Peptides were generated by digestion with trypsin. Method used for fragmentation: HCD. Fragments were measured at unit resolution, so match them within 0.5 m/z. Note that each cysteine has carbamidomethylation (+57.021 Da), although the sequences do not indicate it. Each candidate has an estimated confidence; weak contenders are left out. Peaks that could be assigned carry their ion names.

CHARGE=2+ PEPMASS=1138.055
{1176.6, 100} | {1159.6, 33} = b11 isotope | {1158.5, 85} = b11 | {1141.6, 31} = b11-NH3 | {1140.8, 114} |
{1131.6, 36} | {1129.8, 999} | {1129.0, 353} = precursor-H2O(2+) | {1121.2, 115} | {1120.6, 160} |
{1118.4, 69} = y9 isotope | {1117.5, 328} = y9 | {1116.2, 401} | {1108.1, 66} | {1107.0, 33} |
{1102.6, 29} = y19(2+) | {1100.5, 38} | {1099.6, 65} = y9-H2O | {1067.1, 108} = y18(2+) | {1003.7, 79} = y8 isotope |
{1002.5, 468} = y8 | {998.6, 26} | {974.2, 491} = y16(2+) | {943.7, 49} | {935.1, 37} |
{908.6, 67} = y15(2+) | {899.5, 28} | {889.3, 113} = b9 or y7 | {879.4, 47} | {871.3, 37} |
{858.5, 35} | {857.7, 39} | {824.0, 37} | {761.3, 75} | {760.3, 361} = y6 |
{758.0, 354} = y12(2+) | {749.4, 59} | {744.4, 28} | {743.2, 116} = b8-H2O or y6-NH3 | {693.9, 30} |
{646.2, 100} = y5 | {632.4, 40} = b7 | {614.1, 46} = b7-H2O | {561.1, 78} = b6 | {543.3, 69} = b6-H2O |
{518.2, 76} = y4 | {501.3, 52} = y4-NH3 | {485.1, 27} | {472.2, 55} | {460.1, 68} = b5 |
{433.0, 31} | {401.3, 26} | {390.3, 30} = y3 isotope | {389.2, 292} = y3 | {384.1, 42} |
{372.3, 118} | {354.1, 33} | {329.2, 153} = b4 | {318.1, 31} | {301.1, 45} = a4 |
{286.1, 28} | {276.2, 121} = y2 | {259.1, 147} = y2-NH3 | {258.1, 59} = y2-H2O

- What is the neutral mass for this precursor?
  It comes to 2274.095 Da, via (m/z − 1.00728) × 2.

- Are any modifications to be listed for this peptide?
  Negative.

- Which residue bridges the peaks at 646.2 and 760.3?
  Here the gap is 114.1, a match for asparagine (N) with its residue mass of 114.0.

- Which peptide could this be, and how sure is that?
  AAGEMTAEQLRDIENQEITR
ID confidence: 99%

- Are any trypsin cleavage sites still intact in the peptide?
  n = 1; after R11.

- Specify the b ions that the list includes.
  b4, b5, b6, b7 and b11.

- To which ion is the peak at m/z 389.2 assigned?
  m/z 389.2 is y3: the last 3 residues (ITR), charge 1+.